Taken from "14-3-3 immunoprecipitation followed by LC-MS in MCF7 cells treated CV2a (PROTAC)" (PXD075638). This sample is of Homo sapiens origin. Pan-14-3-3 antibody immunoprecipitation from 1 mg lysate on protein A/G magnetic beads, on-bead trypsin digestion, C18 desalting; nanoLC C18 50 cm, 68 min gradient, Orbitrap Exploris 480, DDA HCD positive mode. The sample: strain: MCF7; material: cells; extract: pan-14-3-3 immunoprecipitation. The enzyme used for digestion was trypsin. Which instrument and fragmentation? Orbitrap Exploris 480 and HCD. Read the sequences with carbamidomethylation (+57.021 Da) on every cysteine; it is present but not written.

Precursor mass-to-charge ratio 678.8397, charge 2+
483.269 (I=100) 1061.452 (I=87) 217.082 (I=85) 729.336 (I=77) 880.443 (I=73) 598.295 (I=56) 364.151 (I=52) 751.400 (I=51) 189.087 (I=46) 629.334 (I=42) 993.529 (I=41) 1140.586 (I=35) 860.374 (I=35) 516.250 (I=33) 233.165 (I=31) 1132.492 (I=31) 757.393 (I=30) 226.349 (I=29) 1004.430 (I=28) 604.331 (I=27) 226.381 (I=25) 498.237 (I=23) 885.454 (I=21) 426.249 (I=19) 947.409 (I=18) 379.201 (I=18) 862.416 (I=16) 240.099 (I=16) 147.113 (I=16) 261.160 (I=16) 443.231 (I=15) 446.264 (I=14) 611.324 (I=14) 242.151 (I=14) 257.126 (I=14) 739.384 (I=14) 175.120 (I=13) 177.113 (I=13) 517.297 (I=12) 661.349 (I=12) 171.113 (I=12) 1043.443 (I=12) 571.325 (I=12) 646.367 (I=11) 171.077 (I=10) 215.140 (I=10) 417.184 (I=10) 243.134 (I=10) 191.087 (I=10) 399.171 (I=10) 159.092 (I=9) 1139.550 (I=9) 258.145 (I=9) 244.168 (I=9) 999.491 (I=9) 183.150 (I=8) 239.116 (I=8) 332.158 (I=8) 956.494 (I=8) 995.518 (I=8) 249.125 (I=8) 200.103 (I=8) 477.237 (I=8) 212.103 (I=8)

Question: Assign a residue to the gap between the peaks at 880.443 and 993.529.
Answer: They sit 113.086 apart, and that matches leucine or isoleucine (L/I) (residue mass 113.084).

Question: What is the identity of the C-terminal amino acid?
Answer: Lysine (K).

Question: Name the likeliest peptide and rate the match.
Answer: SEFLEFSAGLEK
Confidence in the match: 0.99

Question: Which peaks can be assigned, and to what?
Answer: 147.113 is y1; 189.087 is a2; 217.082 is b2; 242.151 is internal-AGL; 258.145 is y2-18; 364.151 is b3; 446.264 is y4; 477.237 is b4; 517.297 is y5; 604.331 is y6; 751.400 is y7; 880.443 is y8; 993.529 is y9; 1140.586 is y10

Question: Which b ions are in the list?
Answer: b2, b3 and b4.

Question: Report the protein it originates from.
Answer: Isoform 5 of Synaptotagmin-like protein 2 (SYTL2, Q9HCH5-7), residues 525 to 536 (shared; other genes: 1).

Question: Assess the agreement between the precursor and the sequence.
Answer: +2.9 ppm, based on a calculated m/z of 678.8377.